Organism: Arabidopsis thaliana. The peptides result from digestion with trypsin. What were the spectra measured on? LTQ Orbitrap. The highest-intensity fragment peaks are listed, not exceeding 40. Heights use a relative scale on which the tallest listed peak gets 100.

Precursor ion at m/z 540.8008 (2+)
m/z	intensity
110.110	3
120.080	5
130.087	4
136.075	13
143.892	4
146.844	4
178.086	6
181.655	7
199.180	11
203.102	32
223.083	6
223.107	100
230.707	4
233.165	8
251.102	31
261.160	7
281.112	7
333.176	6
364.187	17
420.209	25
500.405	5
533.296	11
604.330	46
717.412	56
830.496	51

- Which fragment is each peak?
  y1-NH3	130.09
Y immonium	136.08
a2	223.11
b2	251.10
y3	333.18
b3	364.19
y4	420.21
y5	533.30
y6	604.33
y7	717.41
y8	830.50

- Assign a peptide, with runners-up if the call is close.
  SYLIAISGEK
Match probability: 99%
Other candidates: n/a

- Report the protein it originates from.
  Photosystem I reaction center subunit III, chloroplastic (PSAF, Q9SHE8), residues 170 to 179 (shared; other genes: 1).

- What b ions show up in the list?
  b2 and b3.